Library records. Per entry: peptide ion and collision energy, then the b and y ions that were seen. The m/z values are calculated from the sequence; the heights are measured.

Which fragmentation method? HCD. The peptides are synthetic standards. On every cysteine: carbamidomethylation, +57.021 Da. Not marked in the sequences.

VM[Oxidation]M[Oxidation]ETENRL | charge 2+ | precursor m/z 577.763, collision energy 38
132.102; 3.1 y1
247.111; 35.9 b2
266.148; 4.7 y4++
288.203; 9.4 y2
394.146; 6.2 b3
402.246; 50.0 y3
454.711; 4.7 y7++
528.228; 4.7 y8++
531.289; 29.7 y4
632.336; 100.0 y5
761.379; 93.8 y6
908.414; 45.3 y7
1055.450; 1.6 y8

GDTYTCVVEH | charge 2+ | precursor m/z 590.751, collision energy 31
156.077; 53.0 y1
173.056; 13.0 b2
274.103; 33.0 b3
285.119; 39.0 y2
372.671; 5.0 y6++
384.188; 32.0 y3
483.256; 19.0 y4
643.287; 44.0 y5
744.334; 100.0 y6
907.398; 28.0 y7
1008.445; 6.0 y8

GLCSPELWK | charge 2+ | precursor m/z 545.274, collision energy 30
147.113; 14.0 y1
171.113; 36.0 b2
331.143; 23.0 b3
333.192; 28.0 y2
336.689; 8.0 y5++
418.175; 1.0 b4
446.276; 15.0 y3
460.221; 37.0 y7++
516.763; 1.0 y8++
575.319; 4.0 y4
672.372; 89.0 y5
759.404; 90.0 y6
919.434; 100.0 y7

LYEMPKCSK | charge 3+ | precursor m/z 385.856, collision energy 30
147.113; 5.0 y1
234.145; 4.0 y2
277.155; 3.0 b2
310.165; 33.0 y5++
375.685; 19.0 y6++
394.175; 30.0 y3
440.207; 8.0 y7++
521.738; 24.0 y8++
619.323; 100.0 y5
750.364; 39.0 y6
879.406; 10.0 y7